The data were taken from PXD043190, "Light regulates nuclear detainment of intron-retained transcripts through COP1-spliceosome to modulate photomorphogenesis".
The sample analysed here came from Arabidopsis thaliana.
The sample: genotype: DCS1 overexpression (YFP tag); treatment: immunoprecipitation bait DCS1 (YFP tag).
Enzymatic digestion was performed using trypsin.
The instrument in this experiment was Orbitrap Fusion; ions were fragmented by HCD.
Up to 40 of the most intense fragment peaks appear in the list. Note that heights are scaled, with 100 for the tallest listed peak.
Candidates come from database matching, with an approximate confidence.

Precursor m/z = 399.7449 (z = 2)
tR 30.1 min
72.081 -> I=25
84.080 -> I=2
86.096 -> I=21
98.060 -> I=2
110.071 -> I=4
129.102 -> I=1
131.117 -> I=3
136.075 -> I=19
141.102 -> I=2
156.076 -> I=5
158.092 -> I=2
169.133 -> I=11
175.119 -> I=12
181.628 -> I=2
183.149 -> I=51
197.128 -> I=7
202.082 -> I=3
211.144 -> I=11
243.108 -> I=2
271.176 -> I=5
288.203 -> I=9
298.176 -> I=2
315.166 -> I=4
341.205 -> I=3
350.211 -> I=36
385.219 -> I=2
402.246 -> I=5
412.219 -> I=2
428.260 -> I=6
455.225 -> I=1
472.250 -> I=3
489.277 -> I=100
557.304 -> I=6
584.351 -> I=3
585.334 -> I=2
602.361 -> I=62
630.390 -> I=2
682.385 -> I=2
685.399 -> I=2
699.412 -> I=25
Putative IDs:
1. VPISNIR	very strong, 99%
PTMs: none
Theoretical neutral mass: 797.4759 Da
Backbone bonds with an ion: 6 of 6
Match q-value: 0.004
Protein: Translation factor GUF1 homolog, chloroplastic (At5g08650, Q9FNM5)
Location: 81-87
Residues the ladder does not order: none
Peak labels: imm(V) = 72.081, imm(L/I) = 86.096, y(1)-NH3 = 158.092, a(2) = 169.133, y(1) = 175.119, internal PI-CO = 183.149, b(2) = 197.128, internal SN = 202.082, internal PI = 211.144, y(2)-NH3 = 271.176, y(2) = 288.203, internal PIS = 298.176, internal ISN = 315.166, y(6)-H2O++ = 341.205, y(6)++ = 350.211, y(3)-NH3 = 385.219, y(3) = 402.246, internal PISN = 412.219, y(4)-NH3 = 472.250, y(4) = 489.277, y(5)-H2O = 584.351, y(5)-NH3 = 585.334, y(5) = 602.361, y(6)-NH3 = 682.385, y(6) = 699.412